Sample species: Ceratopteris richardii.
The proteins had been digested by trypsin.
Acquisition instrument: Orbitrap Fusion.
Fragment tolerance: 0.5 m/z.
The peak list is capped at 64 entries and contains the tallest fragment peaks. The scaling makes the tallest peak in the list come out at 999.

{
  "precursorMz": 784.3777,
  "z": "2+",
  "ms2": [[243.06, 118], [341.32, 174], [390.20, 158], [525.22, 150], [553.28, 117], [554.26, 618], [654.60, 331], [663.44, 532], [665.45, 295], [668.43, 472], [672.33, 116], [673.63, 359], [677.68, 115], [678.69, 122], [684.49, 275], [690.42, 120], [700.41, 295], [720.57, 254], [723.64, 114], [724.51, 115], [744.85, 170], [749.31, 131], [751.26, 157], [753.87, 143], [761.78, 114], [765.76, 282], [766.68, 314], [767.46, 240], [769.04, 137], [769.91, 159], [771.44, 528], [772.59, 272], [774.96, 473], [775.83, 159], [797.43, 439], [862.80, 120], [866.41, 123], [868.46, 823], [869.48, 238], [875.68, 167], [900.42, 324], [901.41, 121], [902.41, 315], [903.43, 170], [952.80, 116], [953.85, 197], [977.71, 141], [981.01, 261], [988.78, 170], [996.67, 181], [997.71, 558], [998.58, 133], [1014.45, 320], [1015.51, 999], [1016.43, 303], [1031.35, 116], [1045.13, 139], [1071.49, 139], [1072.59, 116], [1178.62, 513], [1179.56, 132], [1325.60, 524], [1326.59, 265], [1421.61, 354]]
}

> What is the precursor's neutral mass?
Neutral mass: 1566.741 Da; formula: (m/z − 1.00728) × 2.

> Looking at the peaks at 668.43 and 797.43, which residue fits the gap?
Gap: 129.00 | Match: glutamate (E) | Residue mass: 129.04

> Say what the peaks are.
{"554.26": "y4", "668.43": "y5", "797.43": "y6", "868.46": "y7", "1015.51": "y8", "1178.62": "y9", "1325.60": "y10", "663.44": "y10^2+", "243.06": "b2", "390.20": "b3", "553.28": "b4", "700.41": "b5", "771.44": "b6", "900.42": "b7", "1014.45": "b8", "1421.61": "b11", "525.22": "a4", "672.33": "a5", "772.59": "b6 13C", "869.48": "y7 13C", "901.41": "b7 13C", "1016.43": "y8 13C", "1179.56": "y9 13C", "1326.59": "y10 13C"}

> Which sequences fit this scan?
LEFYFAENPYFK, probability 99%

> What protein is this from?
Nucleosome assembly protein 1 (KP509_32G047400, A0A8T2QUP6), residues 178 to 189; it is shared, with other genes numbering 1.

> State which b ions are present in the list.
b2, b3, b4, b5, b6, b7, b8 and b11.